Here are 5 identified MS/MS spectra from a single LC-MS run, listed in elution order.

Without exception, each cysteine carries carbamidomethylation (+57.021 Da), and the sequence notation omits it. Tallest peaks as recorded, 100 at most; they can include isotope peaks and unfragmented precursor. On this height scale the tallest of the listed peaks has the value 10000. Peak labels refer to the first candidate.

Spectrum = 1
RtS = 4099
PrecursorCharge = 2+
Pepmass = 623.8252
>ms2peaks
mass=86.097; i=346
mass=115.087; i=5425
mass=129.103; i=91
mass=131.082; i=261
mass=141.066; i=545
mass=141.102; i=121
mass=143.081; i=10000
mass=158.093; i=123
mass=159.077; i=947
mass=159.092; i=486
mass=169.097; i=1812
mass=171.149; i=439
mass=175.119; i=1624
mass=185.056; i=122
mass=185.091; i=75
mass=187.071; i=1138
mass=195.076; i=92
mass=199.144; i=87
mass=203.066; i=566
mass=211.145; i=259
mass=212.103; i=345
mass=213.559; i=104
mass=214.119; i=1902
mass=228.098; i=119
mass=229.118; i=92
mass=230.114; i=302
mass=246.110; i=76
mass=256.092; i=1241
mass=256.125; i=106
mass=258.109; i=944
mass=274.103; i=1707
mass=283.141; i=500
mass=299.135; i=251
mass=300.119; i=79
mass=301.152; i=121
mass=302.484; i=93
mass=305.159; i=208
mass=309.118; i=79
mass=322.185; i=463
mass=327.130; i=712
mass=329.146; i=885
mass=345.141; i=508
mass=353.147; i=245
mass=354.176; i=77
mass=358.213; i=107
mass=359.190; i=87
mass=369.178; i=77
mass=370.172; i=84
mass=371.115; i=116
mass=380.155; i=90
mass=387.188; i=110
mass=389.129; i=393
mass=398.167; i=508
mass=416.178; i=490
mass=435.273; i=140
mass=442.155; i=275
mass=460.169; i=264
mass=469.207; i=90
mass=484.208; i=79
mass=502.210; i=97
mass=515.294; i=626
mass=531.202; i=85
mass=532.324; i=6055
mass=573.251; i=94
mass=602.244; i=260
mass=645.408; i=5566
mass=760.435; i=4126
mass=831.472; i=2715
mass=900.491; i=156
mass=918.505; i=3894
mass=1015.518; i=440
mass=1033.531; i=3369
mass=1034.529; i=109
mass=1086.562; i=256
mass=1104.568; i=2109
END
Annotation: [(175.119, "y1 +R"), (322.185, "y2 +F"), (435.273, "y3 +L"), (532.324, "y4 +P"), (645.408, "y5 +L"), (760.435, "y6 +D"), (831.472, "y7 +A"), (918.505, "y8 +S"), (1033.531, "y9 +D"), (1104.568, "y10 +A"), (143.081, "b2 +AA"), (214.119, "b3 +A"), (329.146, "b4 +D"), (416.178, "b5 +S"), (602.244, "b7 +AD"), (158.093, "y1-NH3"), (305.159, "y2-NH3"), (515.294, "y4-NH3"), (900.491, "y8-H2O"), (1015.518, "y9-H2O"), (1086.562, "y10-H2O"), (398.167, "b5-H2O"), (469.207, "b6-H2O"), (115.087, "a2"), (301.152, "a4"), (131.082, "internal SA-CO"), (141.066, "internal SA-H2O"), (159.077, "internal SA"), (185.056, "internal DS-H2O"), (187.071, "internal AD"), (203.066, "internal DS"), (211.145, "internal LP"), (229.118, "internal DL"), (256.092, "internal ADS-H2O"), (258.109, "internal AAD"), (274.103, "internal ADS"), (345.141, "internal AADS"), (358.213, "internal PLF"), (387.188, "internal SADL"), (389.129, "internal DSAD"), (86.097, "L/I immonium"), (1034.529, "y9 isotope")]
Rank 1: AAADSADLPLFR
Match confidence: 99%
Competing matches: none
Formula: C55H87N15O18; Precursor error: +0.4 ppm; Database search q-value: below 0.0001

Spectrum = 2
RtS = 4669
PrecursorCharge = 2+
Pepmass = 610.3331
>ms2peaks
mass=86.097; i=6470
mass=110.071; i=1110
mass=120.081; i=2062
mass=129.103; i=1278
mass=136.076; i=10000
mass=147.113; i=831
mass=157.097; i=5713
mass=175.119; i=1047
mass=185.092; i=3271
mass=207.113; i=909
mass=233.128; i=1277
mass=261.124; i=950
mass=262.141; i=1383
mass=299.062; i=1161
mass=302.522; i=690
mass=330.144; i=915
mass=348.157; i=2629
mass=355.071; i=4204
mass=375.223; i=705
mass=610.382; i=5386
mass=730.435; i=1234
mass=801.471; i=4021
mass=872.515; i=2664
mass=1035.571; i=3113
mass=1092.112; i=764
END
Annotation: [(147.113, "y1 +K"), (262.141, "y2 +D"), (375.223, "y3 +L"), (730.435, "y6 +LEL"), (801.471, "y7 +A"), (872.515, "y8 +A"), (1035.571, "y9 +Y"), (185.092, "b2 +SP"), (348.157, "b3 +Y"), (129.103, "y1-H2O"), (330.144, "b3-H2O"), (157.097, "a2"), (233.128, "internal PY-CO"), (261.124, "internal PY"), (86.097, "L/I immonium"), (136.076, "Y immonium")]
Rank 1: SPYAALELLDK
Match confidence: 99%
Competing matches: none
Formula: C56H90N12O18; Precursor error: +1.7 ppm; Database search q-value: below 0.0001

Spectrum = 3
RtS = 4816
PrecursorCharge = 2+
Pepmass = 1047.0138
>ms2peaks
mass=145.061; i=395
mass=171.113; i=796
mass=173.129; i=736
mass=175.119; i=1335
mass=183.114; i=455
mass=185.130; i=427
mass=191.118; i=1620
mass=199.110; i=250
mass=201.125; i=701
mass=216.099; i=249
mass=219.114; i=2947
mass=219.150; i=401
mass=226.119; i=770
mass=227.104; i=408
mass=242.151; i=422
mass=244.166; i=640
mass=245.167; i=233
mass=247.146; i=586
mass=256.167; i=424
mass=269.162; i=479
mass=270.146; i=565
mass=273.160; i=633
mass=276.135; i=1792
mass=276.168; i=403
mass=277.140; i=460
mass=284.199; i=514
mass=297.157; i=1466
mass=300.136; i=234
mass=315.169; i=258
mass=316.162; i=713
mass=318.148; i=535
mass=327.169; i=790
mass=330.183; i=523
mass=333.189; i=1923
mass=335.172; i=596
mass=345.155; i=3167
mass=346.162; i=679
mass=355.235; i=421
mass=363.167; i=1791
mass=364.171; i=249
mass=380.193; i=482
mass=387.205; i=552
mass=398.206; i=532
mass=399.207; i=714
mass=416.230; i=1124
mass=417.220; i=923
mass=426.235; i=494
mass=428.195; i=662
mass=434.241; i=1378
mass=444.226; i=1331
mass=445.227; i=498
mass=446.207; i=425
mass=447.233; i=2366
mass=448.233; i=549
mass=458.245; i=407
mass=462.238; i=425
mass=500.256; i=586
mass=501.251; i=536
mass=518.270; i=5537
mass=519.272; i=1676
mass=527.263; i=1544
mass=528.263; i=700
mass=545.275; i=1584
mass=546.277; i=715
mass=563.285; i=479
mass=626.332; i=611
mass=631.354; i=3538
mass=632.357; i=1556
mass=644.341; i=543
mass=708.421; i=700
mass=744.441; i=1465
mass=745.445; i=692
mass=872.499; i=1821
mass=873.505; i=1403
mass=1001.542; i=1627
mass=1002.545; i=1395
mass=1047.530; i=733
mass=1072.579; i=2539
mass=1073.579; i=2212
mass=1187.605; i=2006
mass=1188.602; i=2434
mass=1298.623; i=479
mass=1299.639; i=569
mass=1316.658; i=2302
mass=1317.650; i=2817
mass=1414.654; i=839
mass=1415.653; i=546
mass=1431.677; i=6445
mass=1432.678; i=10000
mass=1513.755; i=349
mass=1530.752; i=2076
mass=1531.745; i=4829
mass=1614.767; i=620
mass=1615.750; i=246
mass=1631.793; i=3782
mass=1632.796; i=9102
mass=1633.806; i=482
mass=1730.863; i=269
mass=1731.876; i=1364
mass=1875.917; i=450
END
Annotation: [(175.119, "y1 +R"), (276.168, "y2 +T"), (333.189, "y3 +G"), (447.233, "y4 +N"), (518.270, "y5 +A"), (631.354, "y6 +I"), (744.441, "y7 +I"), (872.499, "y8 +Q"), (1001.542, "y9 +E"), (1072.579, "y10 +A"), (1187.605, "y11 +D"), (1316.658, "y12 +E"), (1431.677, "y13 +D"), (1530.752, "y14 +V"), (1631.793, "y15 +T"), (1730.863, "y16 +V"), (219.114, "b2 +FA"), (276.135, "b3 +G"), (363.167, "b4 +S"), (462.238, "b5 +V"), (563.285, "b6 +T"), (316.162, "y3-NH3"), (500.256, "y5-H2O"), (1414.654, "y13-NH3"), (1614.767, "y15-NH3"), (345.155, "b4-H2O"), (444.226, "b5-H2O"), (545.275, "b6-H2O"), (644.341, "b7-H2O"), (191.118, "a2"), (335.172, "a4"), (434.241, "a5"), (145.061, "internal GS"), (173.129, "internal VT-CO"), (183.114, "internal VT-H2O"), (185.130, "internal IA"), (201.125, "internal VT"), (216.099, "internal AGS"), (242.151, "internal QI"), (315.169, "internal AGSV"), (355.235, "internal QII"), (277.140, "b3 isotope"), (346.162, "b4-H2O isotope"), (364.171, "b4 isotope"), (445.227, "b5-H2O isotope"), (448.233, "y4 isotope"), (519.272, "y5 isotope"), (546.277, "b6-H2O isotope"), (632.357, "y6 isotope"), (745.445, "y7 isotope"), (873.505, "y8 isotope"), (1002.545, "y9 isotope"), (1073.579, "y10 isotope"), (1188.602, "y11 isotope"), (1317.650, "y12 isotope"), (1415.653, "y13-NH3 isotope"), (1432.678, "y13 isotope")]
Rank 1: FAGSVTVDEDAEQIIANGTR
Match confidence: 99%
Competing matches: none
Formula: C88H141N25O34; Precursor error: +2.8 ppm; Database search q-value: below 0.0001; Source protein: Glyceraldehyde-3-phosphate dehydrogenase (NMQ05_12475, A0ACD4B3L6)

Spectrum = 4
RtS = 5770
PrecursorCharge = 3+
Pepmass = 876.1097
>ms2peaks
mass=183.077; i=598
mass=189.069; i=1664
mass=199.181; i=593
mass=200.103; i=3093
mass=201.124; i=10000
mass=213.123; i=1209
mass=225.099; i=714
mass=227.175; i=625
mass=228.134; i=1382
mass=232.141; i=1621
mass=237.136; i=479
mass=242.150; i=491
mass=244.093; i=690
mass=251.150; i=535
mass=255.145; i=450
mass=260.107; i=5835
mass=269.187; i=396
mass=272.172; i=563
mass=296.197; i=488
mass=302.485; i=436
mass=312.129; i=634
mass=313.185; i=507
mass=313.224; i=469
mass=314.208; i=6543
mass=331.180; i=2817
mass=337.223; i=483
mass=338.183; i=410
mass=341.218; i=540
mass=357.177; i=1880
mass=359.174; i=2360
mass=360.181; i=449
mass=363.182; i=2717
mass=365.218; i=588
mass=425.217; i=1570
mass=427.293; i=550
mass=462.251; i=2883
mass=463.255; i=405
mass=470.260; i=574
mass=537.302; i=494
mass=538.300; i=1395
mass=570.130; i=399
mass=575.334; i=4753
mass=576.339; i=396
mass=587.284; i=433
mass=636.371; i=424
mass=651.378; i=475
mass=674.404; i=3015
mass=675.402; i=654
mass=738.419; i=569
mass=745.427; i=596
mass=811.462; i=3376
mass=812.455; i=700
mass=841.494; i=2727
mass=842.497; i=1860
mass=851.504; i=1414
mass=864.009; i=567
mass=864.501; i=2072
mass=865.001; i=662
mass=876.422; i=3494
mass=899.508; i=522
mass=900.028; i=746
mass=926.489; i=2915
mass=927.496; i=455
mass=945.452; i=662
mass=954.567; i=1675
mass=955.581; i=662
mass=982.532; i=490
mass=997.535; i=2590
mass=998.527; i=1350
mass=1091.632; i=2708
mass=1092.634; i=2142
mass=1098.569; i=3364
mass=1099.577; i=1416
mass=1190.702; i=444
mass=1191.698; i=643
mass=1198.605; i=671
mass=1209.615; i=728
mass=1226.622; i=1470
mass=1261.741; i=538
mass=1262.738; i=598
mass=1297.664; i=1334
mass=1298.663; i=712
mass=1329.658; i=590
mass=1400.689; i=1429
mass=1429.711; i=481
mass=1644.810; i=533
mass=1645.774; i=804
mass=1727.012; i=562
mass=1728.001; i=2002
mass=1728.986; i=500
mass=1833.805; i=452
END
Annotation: [(232.141, "y2 +GR"), (363.182, "y3 +M"), (462.251, "y4 +V"), (575.334, "y5 +I"), (674.404, "y6 +V"), (811.462, "y7 +H"), (926.489, "y8 +D"), (997.535, "y9 +A"), (1098.569, "y10 +T"), (1226.622, "y11 +Q"), (1297.664, "y12 +A"), (1644.810, "y15 +SEM"), (201.124, "b2 +TV"), (314.208, "b3 +L"), (427.293, "b4 +L"), (738.419, "b7 +SSH"), (851.504, "b8 +L"), (982.532, "b9 +M"), (1198.605, "b11 +SE"), (1329.658, "b12 +M"), (1400.689, "b13 +A"), (1209.615, "y11-NH3"), (296.197, "b3-H2O"), (199.181, "internal LL-CO"), (200.103, "internal AQ"), (225.099, "internal SH"), (227.175, "internal LL"), (237.136, "internal HV"), (251.150, "internal HL"), (312.129, "internal SSH"), (338.183, "internal SHL"), (425.217, "internal LSSH"), (463.255, "y4 isotope"), (576.339, "y5 isotope"), (675.402, "y6 isotope"), (927.496, "y8 isotope"), (1099.577, "y10 isotope"), (1298.663, "y12 isotope")]
Rank 1: TVLLSSHLMSEMAQTADHVIVMGR
Match confidence: 99%
Competing matches: none
Formula: C111H188N32O35S3; Precursor error: -0.2 ppm; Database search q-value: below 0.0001
Probable co-eluting peptide: MGAVIDQLAPGPLTAVHLGAGALTVPR [z=3] - b2 189.069, b3 260.107, y2 272.172, b4 359.174, b6 587.284, y9 841.494, y11 1091.632, y12 1190.702, y13 1261.741

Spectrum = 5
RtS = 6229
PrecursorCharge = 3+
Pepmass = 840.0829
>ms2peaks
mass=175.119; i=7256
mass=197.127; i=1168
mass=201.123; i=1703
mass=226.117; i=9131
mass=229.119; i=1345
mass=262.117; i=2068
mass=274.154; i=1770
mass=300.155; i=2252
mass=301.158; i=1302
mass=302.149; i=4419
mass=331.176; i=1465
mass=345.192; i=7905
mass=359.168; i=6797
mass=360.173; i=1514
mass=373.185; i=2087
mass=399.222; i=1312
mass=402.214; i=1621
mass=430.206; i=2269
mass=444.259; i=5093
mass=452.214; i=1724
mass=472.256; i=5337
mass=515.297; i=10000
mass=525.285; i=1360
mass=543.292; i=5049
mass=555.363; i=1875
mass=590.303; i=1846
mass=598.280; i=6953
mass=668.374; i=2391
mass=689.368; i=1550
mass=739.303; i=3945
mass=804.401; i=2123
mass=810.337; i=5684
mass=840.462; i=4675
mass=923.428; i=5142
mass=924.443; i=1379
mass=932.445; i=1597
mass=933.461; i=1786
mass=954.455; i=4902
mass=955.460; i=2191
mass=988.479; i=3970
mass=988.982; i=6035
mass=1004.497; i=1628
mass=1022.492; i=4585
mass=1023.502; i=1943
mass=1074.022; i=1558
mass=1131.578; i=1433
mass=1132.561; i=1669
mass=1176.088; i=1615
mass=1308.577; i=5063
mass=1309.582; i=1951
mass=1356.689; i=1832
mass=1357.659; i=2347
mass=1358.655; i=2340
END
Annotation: [(175.119, "y1 +R"), (739.303, "y6"), (810.337, "y7 +A"), (923.428, "y8 +L"), (1022.492, "y9 +V"), (1308.577, "y12 +GND"), (988.479, "y18(2+)"), (226.117, "b3 +APG"), (373.185, "b4 +F"), (430.206, "b5 +G"), (543.292, "b6 +I"), (525.285, "b6-H2O"), (345.192, "a4"), (402.214, "a5"), (515.297, "a6"), (262.117, "internal GFG"), (302.149, "internal PGF"), (359.168, "internal PGFG"), (399.222, "internal DVLA"), (472.256, "internal PGFGI"), (668.374, "internal PSLRVD"), (360.173, "internal PGFG isotope"), (988.982, "y18(2+) isotope"), (1023.502, "y9 isotope"), (1309.582, "y12 isotope")]
Rank 1: APGFGIPSLRVDGNDVLACMAAMR
Match confidence: 90%
Competing matches: none
Formula: C107H176N32O32S3; Precursor error: -0.9 ppm; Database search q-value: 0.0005

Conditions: Sampled organism(s): Microbacterium sp. Sample details: strain: HG3. The digestion used trypsin. What were the spectra measured on? Q Exactive HF.